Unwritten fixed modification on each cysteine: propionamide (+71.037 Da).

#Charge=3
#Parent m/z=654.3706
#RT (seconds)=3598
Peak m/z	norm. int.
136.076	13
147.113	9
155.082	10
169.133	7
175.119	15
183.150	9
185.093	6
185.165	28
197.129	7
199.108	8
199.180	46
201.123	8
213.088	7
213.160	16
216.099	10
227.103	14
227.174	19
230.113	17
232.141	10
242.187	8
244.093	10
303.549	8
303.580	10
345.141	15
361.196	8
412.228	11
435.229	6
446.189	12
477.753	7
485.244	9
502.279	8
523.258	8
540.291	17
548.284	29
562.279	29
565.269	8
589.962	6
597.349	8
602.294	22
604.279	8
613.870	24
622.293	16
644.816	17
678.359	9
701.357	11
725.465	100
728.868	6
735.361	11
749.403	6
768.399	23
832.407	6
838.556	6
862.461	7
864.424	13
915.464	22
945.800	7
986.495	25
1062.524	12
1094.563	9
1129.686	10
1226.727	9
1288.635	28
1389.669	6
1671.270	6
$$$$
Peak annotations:
- b2, 155.082
- y1, 175.119
- internal PPGHI, 502.279
- b12^2+, 562.279
- b7-H2O, 604.279
- y11^2+, 613.870
- b7, 622.293
- y6, 725.465
- b8, 735.361
- b9, 832.407
- y7, 838.556
- b11, 986.495
- y10, 1129.686
- y11, 1226.727
First choice: PGPTGPDLPPGHIPIQVIR (very likely, 90%)
Modifications: none
Formula: C90H145N25O24
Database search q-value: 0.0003
Protein match: BAG family molecular chaperone regulator 3 (BAG3, F1MIU2)
Protein positions: 327-345
Protein's organism: Bos taurus
Observed mass: 1960.090 Da
Order not shown by the fragments: P1-G2, P3-D7, P10-G11, P14-I18

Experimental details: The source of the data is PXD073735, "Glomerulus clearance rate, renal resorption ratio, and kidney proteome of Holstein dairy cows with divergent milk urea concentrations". Species of origin: Bos taurus. Conditions of this sample: strain: German Holstein; material: kidney cortex and medulla; medium: total mixed ration, 15% crude protein. Enzyme: trypsin. Acquisition was done on Q Exactive HF.